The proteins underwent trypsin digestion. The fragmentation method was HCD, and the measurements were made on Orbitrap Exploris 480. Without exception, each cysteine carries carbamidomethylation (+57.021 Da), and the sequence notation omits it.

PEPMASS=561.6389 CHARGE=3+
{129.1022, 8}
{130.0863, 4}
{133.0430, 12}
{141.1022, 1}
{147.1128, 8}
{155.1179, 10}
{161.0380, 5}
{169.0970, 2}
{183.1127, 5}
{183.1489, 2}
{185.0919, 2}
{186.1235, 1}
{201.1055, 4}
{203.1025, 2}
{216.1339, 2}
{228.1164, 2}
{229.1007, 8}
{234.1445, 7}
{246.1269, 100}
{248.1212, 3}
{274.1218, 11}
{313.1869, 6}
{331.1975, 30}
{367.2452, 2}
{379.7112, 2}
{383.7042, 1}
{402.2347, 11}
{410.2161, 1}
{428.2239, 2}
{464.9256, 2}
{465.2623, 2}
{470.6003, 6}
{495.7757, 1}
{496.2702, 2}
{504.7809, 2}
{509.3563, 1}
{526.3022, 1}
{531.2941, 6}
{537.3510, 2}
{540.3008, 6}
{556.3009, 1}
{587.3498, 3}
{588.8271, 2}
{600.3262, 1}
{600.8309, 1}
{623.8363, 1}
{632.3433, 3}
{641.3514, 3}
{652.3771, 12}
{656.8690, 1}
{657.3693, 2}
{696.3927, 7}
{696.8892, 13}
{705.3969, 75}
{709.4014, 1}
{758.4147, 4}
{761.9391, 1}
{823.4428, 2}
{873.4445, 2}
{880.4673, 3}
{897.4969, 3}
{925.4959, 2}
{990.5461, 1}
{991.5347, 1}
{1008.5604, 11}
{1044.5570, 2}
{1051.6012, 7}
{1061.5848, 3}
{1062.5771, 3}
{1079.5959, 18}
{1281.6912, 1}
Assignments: 147.1128: y1+ | 234.1445: y2+ | 331.1975: y3+ | 402.2347: y4+ | 587.3498: y6+ | 758.4147: y8+ | 379.7112: y8++ | 873.4445: y9+ | 600.3262: y12++ | 656.8690: y13++ | 705.3969: y14++ | 470.6003: y14+++ | 761.9391: y15++ | 274.1218: b2+ | 925.4959: b8+ | 129.1022: y1-H2O+ | 130.0863: y1-NH3+ | 216.1339: y2-H2O+ | 313.1869: y3-H2O+ | 428.2239: y9-H2O++ | 696.3927: y14-H2O++ | 696.8892: y14-NH3++ | 133.0430: a1+ | 246.1269: a2+ | 897.4969: a8+ | 141.1022: internal AP-CO | 169.0970: internal AP | 185.0919: internal PS | 186.1235: internal GK | 367.2452: internal PIR | 537.3510: internal PIRGI | 652.3771: internal PIRGID | 600.8309: y12++ M+1 | 657.3693: y13++ M+1
Likeliest peptide: CLPIRGIDGNGKAPSK 99%
Calculated mass: 1681.8934 Da
Precursor error: +0.9 ppm
Share of listed intensity explained: 73%
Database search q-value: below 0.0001
Observed mass: 1681.895 Da